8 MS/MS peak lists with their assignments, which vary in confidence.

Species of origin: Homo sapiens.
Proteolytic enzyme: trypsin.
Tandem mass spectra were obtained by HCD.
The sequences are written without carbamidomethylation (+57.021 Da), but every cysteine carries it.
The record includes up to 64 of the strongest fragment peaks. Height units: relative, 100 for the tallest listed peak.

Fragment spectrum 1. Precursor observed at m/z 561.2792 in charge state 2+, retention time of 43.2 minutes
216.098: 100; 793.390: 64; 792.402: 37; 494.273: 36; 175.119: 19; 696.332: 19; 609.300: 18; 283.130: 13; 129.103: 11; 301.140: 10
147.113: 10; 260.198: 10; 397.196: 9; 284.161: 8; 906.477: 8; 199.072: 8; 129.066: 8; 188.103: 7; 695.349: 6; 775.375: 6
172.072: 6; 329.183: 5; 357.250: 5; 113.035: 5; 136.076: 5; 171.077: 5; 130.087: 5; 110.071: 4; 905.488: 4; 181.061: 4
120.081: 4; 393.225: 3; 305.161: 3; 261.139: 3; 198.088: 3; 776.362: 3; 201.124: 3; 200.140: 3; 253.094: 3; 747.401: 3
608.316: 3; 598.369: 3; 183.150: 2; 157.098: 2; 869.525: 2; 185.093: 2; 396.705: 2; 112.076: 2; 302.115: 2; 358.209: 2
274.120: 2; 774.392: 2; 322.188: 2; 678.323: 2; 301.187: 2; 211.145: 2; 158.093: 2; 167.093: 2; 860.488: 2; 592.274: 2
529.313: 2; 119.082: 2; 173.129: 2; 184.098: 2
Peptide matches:
  TNLPSN[+0.9840]TAFR - very likely
Molecular formula: C48H76N14O17
Peak identities:
216.098: 100 [b2]; 793.390: 64 [y7]; 792.402: 37 [none]; 494.273: 36 [y4]; 175.119: 19 [y1]; 696.332: 19 [y6]; 609.300: 18 [y5]; 283.130: 13 [none]; 129.103: 11 [none]; 301.140: 10 [none]
147.113: 10 [none]; 260.198: 10 [none]; 397.196: 9 [y7^2]; 284.161: 8 [none]; 906.477: 8 [y8]; 199.072: 8 [b2-17]; 129.066: 8 [none]; 188.103: 7 [a2]; 695.349: 6 [none]; 775.375: 6 [y7-18]
172.072: 6 [none]; 329.183: 5 [b3]; 357.250: 5 [none]; 113.035: 5 [none]; 136.076: 5 [none]; 171.077: 5 [none]; 130.087: 5 [none]; 110.071: 4 [none]; 905.488: 4 [none]; 181.061: 4 [none]
120.081: 4 [F immonium]; 393.225: 3 [y3]; 305.161: 3 [y2-17]; 261.139: 3 [none]; 198.088: 3 [b2-18]; 776.362: 3 [y7-17]; 201.124: 3 [none]; 200.140: 3 [none]; 253.094: 3 [none]; 747.401: 3 [none]
608.316: 3 [none]; 598.369: 3 [none]; 183.150: 2 [internal-LP-28]; 157.098: 2 [internal-PS-28]; 869.525: 2 [none]; 185.093: 2 [internal-PS]; 396.705: 2 [none]; 112.076: 2 [none]; 302.115: 2 [none]; 358.209: 2 [none]
274.120: 2 [none]; 774.392: 2 [none]; 322.188: 2 [y2]; 678.323: 2 [y6-18]; 301.187: 2 [a3]; 211.145: 2 [internal-LP]; 158.093: 2 [y1-17]; 167.093: 2 [none]; 860.488: 2 [none]; 592.274: 2 [y5-17]
529.313: 2 [none]; 119.082: 2 [none]; 173.129: 2 [none]; 184.098: 2 [none]

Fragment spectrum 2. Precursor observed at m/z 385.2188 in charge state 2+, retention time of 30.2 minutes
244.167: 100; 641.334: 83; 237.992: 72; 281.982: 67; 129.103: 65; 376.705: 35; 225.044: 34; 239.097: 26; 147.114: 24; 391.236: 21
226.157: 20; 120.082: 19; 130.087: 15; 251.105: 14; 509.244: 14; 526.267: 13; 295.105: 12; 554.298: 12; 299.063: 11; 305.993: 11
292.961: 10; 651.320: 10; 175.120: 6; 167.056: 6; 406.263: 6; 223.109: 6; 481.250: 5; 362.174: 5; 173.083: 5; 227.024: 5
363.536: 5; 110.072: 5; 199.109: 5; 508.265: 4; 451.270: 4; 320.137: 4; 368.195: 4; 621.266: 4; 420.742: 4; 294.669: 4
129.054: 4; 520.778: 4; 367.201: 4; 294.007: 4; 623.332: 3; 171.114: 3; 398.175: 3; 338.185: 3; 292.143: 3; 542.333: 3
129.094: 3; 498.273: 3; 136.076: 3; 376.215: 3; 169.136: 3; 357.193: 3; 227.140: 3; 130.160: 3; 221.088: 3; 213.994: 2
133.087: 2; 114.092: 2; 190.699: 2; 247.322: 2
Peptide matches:
  KSYFPK - near certain
Molecular formula: C38H56N8O9
Peak identities:
244.167: 100 [y2]; 641.334: 83 [y5]; 237.992: 72 [none]; 281.982: 67 [none]; 129.103: 65 [y1-18]; 376.705: 35 [parent-17^2]; 225.044: 34 [none]; 239.097: 26 [none]; 147.114: 24 [y1]; 391.236: 21 [y3]
226.157: 20 [y2-18]; 120.082: 19 [F immonium]; 130.087: 15 [y1-17]; 251.105: 14 [internal-SY]; 509.244: 14 [b4-17]; 526.267: 13 [b4]; 295.105: 12 [none]; 554.298: 12 [y4]; 299.063: 11 [none]; 305.993: 11 [none]
292.961: 10 [none]; 651.320: 10 [none]; 175.120: 6 [none]; 167.056: 6 [none]; 406.263: 6 [none]; 223.109: 6 [internal-SY-28]; 481.250: 5 [none]; 362.174: 5 [b3-17]; 173.083: 5 [none]; 227.024: 5 [none]
363.536: 5 [none]; 110.072: 5 [none]; 199.109: 5 [b2-17]; 508.265: 4 [none]; 451.270: 4 [none]; 320.137: 4 [none]; 368.195: 4 [none]; 621.266: 4 [none]; 420.742: 4 [none]; 294.669: 4 [none]
129.054: 4 [none]; 520.778: 4 [none]; 367.201: 4 [none]; 294.007: 4 [none]; 623.332: 3 [none]; 171.114: 3 [none]; 398.175: 3 [internal-SYF]; 338.185: 3 [none]; 292.143: 3 [none]; 542.333: 3 [none]
129.094: 3 [none]; 498.273: 3 [a4]; 136.076: 3 [Y immonium]; 376.215: 3 [parent-18^2]; 169.136: 3 [none]; 357.193: 3 [none]; 227.140: 3 [y2-17]; 130.160: 3 [none]; 221.088: 3 [none]; 213.994: 2 [none]
133.087: 2 [none]; 114.092: 2 [none]; 190.699: 2 [none]; 247.322: 2 [none]

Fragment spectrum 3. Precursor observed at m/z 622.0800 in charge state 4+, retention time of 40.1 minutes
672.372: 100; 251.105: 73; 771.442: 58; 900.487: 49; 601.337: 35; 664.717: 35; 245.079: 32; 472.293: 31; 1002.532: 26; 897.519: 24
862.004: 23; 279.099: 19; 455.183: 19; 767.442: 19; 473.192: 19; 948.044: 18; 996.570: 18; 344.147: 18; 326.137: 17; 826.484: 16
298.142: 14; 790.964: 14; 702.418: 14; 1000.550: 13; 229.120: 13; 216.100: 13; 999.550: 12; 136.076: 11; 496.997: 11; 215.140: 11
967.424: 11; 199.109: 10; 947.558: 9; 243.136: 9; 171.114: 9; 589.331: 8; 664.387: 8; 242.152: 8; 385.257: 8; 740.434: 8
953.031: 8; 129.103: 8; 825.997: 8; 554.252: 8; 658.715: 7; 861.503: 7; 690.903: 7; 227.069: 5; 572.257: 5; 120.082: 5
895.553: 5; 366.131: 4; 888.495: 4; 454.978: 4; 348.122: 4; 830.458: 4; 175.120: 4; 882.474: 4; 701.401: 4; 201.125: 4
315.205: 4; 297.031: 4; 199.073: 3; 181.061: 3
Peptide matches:
  DYSQPTAAATVQ[+0.9840]DIKKPVQQPAK - very likely
Molecular formula: C109H177N29O37
Peak identities:
672.372: 100 [none]; 251.105: 73 [a2]; 771.442: 58 [none]; 900.487: 49 [none]; 601.337: 35 [none]; 664.717: 35 [y19^3]; 245.079: 32 [none]; 472.293: 31 [none]; 1002.532: 26 [none]; 897.519: 24 [y17^2]
862.004: 23 [y16^2]; 279.099: 19 [b2]; 455.183: 19 [none]; 767.442: 19 [y7]; 473.192: 19 [none]; 948.044: 18 [y18^2]; 996.570: 18 [y19^2]; 344.147: 18 [internal-VQ[+0.9840]D]; 326.137: 17 [none]; 826.484: 16 [y15^2]
298.142: 14 [none]; 790.964: 14 [y14^2]; 702.418: 14 [none]; 1000.550: 13 [none]; 229.120: 13 [none]; 216.100: 13 [none]; 999.550: 12 [none]; 136.076: 11 [Y immonium]; 496.997: 11 [none]; 215.140: 11 [none]
967.424: 11 [none]; 199.109: 10 [none]; 947.558: 9 [none]; 243.136: 9 [none]; 171.114: 9 [none]; 589.331: 8 [none]; 664.387: 8 [none]; 242.152: 8 [none]; 385.257: 8 [none]; 740.434: 8 [y13^2]
953.031: 8 [none]; 129.103: 8 [y1-18]; 825.997: 8 [none]; 554.252: 8 [none]; 658.715: 7 [none]; 861.503: 7 [none]; 690.903: 7 [y12^2]; 227.069: 5 [none]; 572.257: 5 [none]; 120.082: 5 [none]
895.553: 5 [y8]; 366.131: 4 [b3]; 888.495: 4 [y17-18^2]; 454.978: 4 [none]; 348.122: 4 [b3-18]; 830.458: 4 [none]; 175.120: 4 [none]; 882.474: 4 [none]; 701.401: 4 [none]; 201.125: 4 [y2-17]
315.205: 4 [y3]; 297.031: 4 [none]; 199.073: 3 [none]; 181.061: 3 [none]

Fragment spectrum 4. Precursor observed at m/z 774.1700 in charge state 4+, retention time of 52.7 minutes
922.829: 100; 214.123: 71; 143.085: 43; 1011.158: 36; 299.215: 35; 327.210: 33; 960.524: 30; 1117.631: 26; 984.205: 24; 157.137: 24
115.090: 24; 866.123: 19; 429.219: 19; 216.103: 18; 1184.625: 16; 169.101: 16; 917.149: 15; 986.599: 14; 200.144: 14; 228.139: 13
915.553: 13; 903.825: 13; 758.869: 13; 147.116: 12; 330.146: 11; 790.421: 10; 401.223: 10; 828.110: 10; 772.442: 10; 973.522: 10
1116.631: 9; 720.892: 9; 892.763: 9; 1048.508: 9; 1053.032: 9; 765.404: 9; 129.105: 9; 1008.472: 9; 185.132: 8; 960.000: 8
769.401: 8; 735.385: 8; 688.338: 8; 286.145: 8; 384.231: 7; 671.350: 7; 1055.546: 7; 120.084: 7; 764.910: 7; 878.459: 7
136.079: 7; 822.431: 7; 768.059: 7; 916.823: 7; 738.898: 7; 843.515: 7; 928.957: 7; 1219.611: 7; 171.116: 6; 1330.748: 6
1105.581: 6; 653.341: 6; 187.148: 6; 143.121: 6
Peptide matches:
  [+43.0058]-LGLGLENFTNHFIPTLCSNFLRFIVK - toss-up
Peak identities:
922.829: 100 [none]; 214.123: 71 [none]; 143.085: 43 [none]; 1011.158: 36 [none]; 299.215: 35 [none]; 327.210: 33 [none]; 960.524: 30 [none]; 1117.631: 26 [none]; 984.205: 24 [none]; 157.137: 24 [none]
115.090: 24 [none]; 866.123: 19 [none]; 429.219: 19 [none]; 216.103: 18 [none]; 1184.625: 16 [none]; 169.101: 16 [none]; 917.149: 15 [none]; 986.599: 14 [none]; 200.144: 14 [none]; 228.139: 13 [none]
915.553: 13 [none]; 903.825: 13 [none]; 758.869: 13 [none]; 147.116: 12 [none]; 330.146: 11 [none]; 790.421: 10 [none]; 401.223: 10 [none]; 828.110: 10 [none]; 772.442: 10 [none]; 973.522: 10 [none]
1116.631: 9 [none]; 720.892: 9 [none]; 892.763: 9 [none]; 1048.508: 9 [none]; 1053.032: 9 [none]; 765.404: 9 [none]; 129.105: 9 [none]; 1008.472: 9 [none]; 185.132: 8 [none]; 960.000: 8 [none]
769.401: 8 [none]; 735.385: 8 [none]; 688.338: 8 [none]; 286.145: 8 [none]; 384.231: 7 [b4]; 671.350: 7 [none]; 1055.546: 7 [none]; 120.084: 7 [none]; 764.910: 7 [none]; 878.459: 7 [none]
136.079: 7 [none]; 822.431: 7 [none]; 768.059: 7 [none]; 916.823: 7 [none]; 738.898: 7 [none]; 843.515: 7 [none]; 928.957: 7 [none]; 1219.611: 7 [none]; 171.116: 6 [none]; 1330.748: 6 [none]
1105.581: 6 [none]; 653.341: 6 [none]; 187.148: 6 [none]; 143.121: 6 [none]

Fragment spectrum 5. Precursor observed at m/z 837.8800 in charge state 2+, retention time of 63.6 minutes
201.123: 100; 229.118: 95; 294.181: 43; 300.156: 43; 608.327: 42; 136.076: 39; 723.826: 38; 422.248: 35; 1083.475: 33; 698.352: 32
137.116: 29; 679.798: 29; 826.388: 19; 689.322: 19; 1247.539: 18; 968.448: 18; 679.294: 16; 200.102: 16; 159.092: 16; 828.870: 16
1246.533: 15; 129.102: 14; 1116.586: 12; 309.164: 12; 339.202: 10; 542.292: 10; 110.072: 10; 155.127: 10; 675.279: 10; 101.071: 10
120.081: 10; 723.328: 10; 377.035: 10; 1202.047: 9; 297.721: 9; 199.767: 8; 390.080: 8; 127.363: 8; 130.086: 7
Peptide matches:
  DLAQYDAAHHEEFK isolated at M+1 - very likely
Molecular formula: C74H104N20O25
Peak identities:
201.123: 100 [a2]; 229.118: 95 [b2]; 294.181: 43 [y2]; 300.156: 43 [b3]; 608.327: 42 [none]; 136.076: 39 [Y immonium]; 723.826: 38 [y12^2 13C]; 422.248: 35 [none]; 1083.475: 33 [y9]; 698.352: 32 [none]
137.116: 29 [none]; 679.798: 29 [y11-17^2 13C]; 826.388: 19 [y6]; 689.322: 19 [y5]; 1247.539: 18 [y10 13C]; 968.448: 18 [y8]; 679.294: 16 [y11-17^2]; 200.102: 16 [internal-AQ]; 159.092: 16 [none]; 828.870: 16 [parent-17^2]
1246.533: 15 [y10]; 129.102: 14 [y1-18]; 1116.586: 12 [none]; 309.164: 12 [none]; 339.202: 10 [none]; 542.292: 10 [none]; 110.072: 10 [H immonium]; 155.127: 10 [none]; 675.279: 10 [none]; 101.071: 10 [Q immonium]
120.081: 10 [F immonium]; 723.328: 10 [y12^2]; 377.035: 10 [none]; 1202.047: 9 [none]; 297.721: 9 [none]; 199.767: 8 [none]; 390.080: 8 [none]; 127.363: 8 [none]; 130.086: 7 [y1-17]

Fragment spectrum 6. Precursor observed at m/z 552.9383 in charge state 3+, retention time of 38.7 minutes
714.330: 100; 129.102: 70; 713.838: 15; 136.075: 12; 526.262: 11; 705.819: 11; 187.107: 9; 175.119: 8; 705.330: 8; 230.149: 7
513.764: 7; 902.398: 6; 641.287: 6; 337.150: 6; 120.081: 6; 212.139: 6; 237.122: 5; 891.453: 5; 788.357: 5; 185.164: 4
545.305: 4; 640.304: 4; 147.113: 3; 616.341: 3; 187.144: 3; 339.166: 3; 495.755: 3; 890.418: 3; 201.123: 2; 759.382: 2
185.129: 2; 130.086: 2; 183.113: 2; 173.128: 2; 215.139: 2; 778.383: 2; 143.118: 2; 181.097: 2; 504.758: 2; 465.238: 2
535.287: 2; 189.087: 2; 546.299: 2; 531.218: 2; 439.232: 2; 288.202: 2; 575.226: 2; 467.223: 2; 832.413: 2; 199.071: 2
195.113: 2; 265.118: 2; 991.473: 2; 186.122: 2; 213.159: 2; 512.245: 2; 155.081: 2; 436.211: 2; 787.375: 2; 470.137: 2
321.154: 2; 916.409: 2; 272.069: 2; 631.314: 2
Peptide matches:
  TKPREEQFN[+0.9840]STYR - toss-up
  TKPREEQ[+0.9840]FNSTYR - toss-up
These differ only in where the modification sits.
Peak identities (first sequence):
714.330: 100 [y11^2]; 129.102: 70 [none]; 713.838: 15 [none]; 136.075: 12 [Y immonium]; 526.262: 11 [y4]; 705.819: 11 [y11-17^2]; 187.107: 9 [none]; 175.119: 8 [y1]; 705.330: 8 [y11-18^2]; 230.149: 7 [b2]
513.764: 7 [none]; 902.398: 6 [none]; 641.287: 6 [y5]; 337.150: 6 [none]; 120.081: 6 [F immonium]; 212.139: 6 [b2-18]; 237.122: 5 [internal-TY-28]; 891.453: 5 [none]; 788.357: 5 [y6]; 185.164: 4 [none]
545.305: 4 [none]; 640.304: 4 [internal-PREEQ]; 147.113: 3 [none]; 616.341: 3 [none]; 187.144: 3 [none]; 339.166: 3 [none]; 495.755: 3 [none]; 890.418: 3 [none]; 201.123: 2 [none]; 759.382: 2 [none]
185.129: 2 [none]; 130.086: 2 [none]; 183.113: 2 [none]; 173.128: 2 [none]; 215.139: 2 [none]; 778.383: 2 [y12^2]; 143.118: 2 [none]; 181.097: 2 [none]; 504.758: 2 [none]; 465.238: 2 [none]
535.287: 2 [none]; 189.087: 2 [internal-ST]; 546.299: 2 [none]; 531.218: 2 [none]; 439.232: 2 [y3]; 288.202: 2 [none]; 575.226: 2 [none]; 467.223: 2 [none]; 832.413: 2 [none]; 199.071: 2 [none]
195.113: 2 [none]; 265.118: 2 [internal-TY]; 991.473: 2 [none]; 186.122: 2 [none]; 213.159: 2 [none]; 512.245: 2 [internal-PREE]; 155.081: 2 [none]; 436.211: 2 [none]; 787.375: 2 [internal-PREEQF]; 470.137: 2 [none]
321.154: 2 [none]; 916.409: 2 [y7]; 272.069: 2 [none]; 631.314: 2 [none]

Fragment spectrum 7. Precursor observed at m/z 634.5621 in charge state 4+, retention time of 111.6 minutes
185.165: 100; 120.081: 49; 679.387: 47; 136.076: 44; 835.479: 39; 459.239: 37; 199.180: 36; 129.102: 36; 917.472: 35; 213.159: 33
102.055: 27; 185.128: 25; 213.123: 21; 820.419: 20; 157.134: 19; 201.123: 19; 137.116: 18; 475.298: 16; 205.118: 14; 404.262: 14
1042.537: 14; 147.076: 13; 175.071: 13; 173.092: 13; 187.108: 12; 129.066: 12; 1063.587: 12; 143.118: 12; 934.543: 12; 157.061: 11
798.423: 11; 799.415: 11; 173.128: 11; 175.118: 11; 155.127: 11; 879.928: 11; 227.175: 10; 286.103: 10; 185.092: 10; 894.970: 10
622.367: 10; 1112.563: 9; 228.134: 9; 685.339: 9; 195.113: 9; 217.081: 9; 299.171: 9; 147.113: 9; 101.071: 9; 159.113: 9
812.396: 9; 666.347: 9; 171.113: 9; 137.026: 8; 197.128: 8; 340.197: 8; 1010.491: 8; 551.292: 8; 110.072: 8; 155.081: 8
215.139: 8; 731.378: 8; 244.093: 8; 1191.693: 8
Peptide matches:
  [+43.0058]-LVSSENFDDYMKEVGVGFATRK - very likely
Molecular formula: C111H171N29O37S
Peak identities:
185.165: 100 [none]; 120.081: 49 [F immonium]; 679.387: 47 [y6]; 136.076: 44 [Y immonium]; 835.479: 39 [y8]; 459.239: 37 [none]; 199.180: 36 [none]; 129.102: 36 [a1]; 917.472: 35 [none]; 213.159: 33 [none]
102.055: 27 [E immonium]; 185.128: 25 [none]; 213.123: 21 [none]; 820.419: 20 [none]; 157.134: 19 [none]; 201.123: 19 [none]; 137.116: 18 [none]; 475.298: 16 [y4]; 205.118: 14 [none]; 404.262: 14 [y3]
1042.537: 14 [none]; 147.076: 13 [none]; 175.071: 13 [none]; 173.092: 13 [none]; 187.108: 12 [none]; 129.066: 12 [none]; 1063.587: 12 [y10]; 143.118: 12 [none]; 934.543: 12 [y9]; 157.061: 11 [none]
798.423: 11 [none]; 799.415: 11 [none]; 173.128: 11 [none]; 175.118: 11 [none]; 155.127: 11 [none]; 879.928: 11 [none]; 227.175: 10 [none]; 286.103: 10 [none]; 185.092: 10 [none]; 894.970: 10 [none]
622.367: 10 [y5]; 1112.563: 9 [none]; 228.134: 9 [none]; 685.339: 9 [none]; 195.113: 9 [none]; 217.081: 9 [none]; 299.171: 9 [none]; 147.113: 9 [y1]; 101.071: 9 [none]; 159.113: 9 [none]
812.396: 9 [none]; 666.347: 9 [none]; 171.113: 9 [none]; 137.026: 8 [none]; 197.128: 8 [none]; 340.197: 8 [y6^2]; 1010.491: 8 [none]; 551.292: 8 [none]; 110.072: 8 [none]; 155.081: 8 [none]
215.139: 8 [none]; 731.378: 8 [none]; 244.093: 8 [none]; 1191.693: 8 [y11]

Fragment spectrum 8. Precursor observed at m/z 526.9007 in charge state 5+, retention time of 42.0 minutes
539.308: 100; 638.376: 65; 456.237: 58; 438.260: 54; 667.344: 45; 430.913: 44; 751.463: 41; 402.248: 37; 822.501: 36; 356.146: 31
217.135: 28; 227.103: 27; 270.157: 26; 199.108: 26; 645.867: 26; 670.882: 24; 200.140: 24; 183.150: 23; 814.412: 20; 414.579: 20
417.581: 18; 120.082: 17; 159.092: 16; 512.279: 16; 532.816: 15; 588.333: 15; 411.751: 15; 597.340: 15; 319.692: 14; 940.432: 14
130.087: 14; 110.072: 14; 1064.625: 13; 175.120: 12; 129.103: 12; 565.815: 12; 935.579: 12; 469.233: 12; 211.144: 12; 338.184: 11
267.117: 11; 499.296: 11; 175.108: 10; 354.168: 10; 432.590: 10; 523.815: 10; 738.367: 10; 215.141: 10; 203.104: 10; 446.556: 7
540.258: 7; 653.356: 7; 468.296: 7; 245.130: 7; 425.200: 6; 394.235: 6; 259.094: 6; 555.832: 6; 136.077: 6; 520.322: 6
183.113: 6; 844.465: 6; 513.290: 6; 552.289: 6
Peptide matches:
  TTLKREDKSPIAPEELALVHNLR - near certain
Molecular formula: C115H196N34O36
Peak identities:
539.308: 100 [y4]; 638.376: 65 [y5]; 456.237: 58 [none]; 438.260: 54 [none]; 667.344: 45 [none]; 430.913: 44 [y11^3]; 751.463: 41 [y6]; 402.248: 37 [y3]; 822.501: 36 [y7]; 356.146: 31 [internal-PEE]
217.135: 28 [none]; 227.103: 27 [internal-PE]; 270.157: 26 [y4^2]; 199.108: 26 [internal-PE-28]; 645.867: 26 [y11^2]; 670.882: 24 [b12^2]; 200.140: 24 [none]; 183.150: 23 [internal-PI-28]; 814.412: 20 [none]; 414.579: 20 [none]
417.581: 18 [none]; 120.082: 17 [none]; 159.092: 16 [none]; 512.279: 16 [none]; 532.816: 15 [y9^2]; 588.333: 15 [y10-18^2]; 411.751: 15 [y7^2]; 597.340: 15 [y10^2]; 319.692: 14 [y5^2]; 940.432: 14 [none]
130.087: 14 [none]; 110.072: 14 [H immonium]; 1064.625: 13 [y9]; 175.120: 12 [y1]; 129.103: 12 [none]; 565.815: 12 [none]; 935.579: 12 [y8]; 469.233: 12 [internal-PEEL]; 211.144: 12 [internal-PI]; 338.184: 11 [none]
267.117: 11 [none]; 499.296: 11 [none]; 175.108: 10 [a2]; 354.168: 10 [none]; 432.590: 10 [none]; 523.815: 10 [y9-18^2]; 738.367: 10 [none]; 215.141: 10 [internal-TL]; 203.104: 10 [b2]; 446.556: 7 [none]
540.258: 7 [none]; 653.356: 7 [internal-PEELAL]; 468.296: 7 [y8^2]; 245.130: 7 [none]; 425.200: 6 [none]; 394.235: 6 [none]; 259.094: 6 [internal-EE]; 555.832: 6 [none]; 136.077: 6 [none]; 520.322: 6 [none]
183.113: 6 [none]; 844.465: 6 [b7]; 513.290: 6 [none]; 552.289: 6 [none]